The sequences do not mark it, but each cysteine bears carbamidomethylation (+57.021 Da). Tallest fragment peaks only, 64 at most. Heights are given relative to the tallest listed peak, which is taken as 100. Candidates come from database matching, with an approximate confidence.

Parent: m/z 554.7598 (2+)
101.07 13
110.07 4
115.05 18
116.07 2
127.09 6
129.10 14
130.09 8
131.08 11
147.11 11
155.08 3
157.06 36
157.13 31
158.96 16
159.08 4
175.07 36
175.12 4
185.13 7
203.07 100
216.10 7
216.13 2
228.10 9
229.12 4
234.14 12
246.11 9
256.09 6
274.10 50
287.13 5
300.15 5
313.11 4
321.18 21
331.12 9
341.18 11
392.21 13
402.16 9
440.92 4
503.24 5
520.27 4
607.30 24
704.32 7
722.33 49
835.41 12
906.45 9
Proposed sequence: SDAIDSQASSK
Confidence in the match: 0.99
Not ruled out: -
Modifications: none | Molecular formula: C43H73N13O21 | Intensity explained: 82% | Bond coverage: 9 of 10 | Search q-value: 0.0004 | From protein: Osteopontin (Spp1, P08721) | Location: 261-271 | Taxon: Rattus norvegicus | Neutral mass: 1107.505 Da
Fragment matches: 203.07 is b2 | 274.10 is b3 | 722.33 is y7 | 175.07 is a2 | 157.13 is int. AI-CO | 607.30 is y6 | 321.18 is y3 | 129.10 is y1-H2O | 392.21 is y4 | 101.07 is immonium Q | 835.41 is y8 | 234.14 is y2 | 147.11 is y1 | 131.08 is int. AS-CO | 402.16 is int. DSQA | 246.11 is a3 | 906.45 is y9 | 331.12 is int. DSQ | 130.09 is y1-NH3 | 704.32 is y7-H2O | 216.10 is int. SQ | 185.13 is int. AI | 256.09 is b3-H2O | 503.24 is y5-NH3 | 287.13 is int. SQA | 300.15 is int. DAI | 520.27 is y5 | 313.11 is int. DSQ-H2O | 159.08 is int. AS | 229.12 is int. ID | 216.13 is y2-H2O

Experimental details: Sample organism: Rattus norvegicus. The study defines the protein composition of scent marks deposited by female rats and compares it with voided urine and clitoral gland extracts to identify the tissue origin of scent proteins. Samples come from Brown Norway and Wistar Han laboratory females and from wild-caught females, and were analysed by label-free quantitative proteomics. Conditions of this sample: method: nanoLC-MS/MS, data-dependent acquisition, label-free. The digestion used trypsin.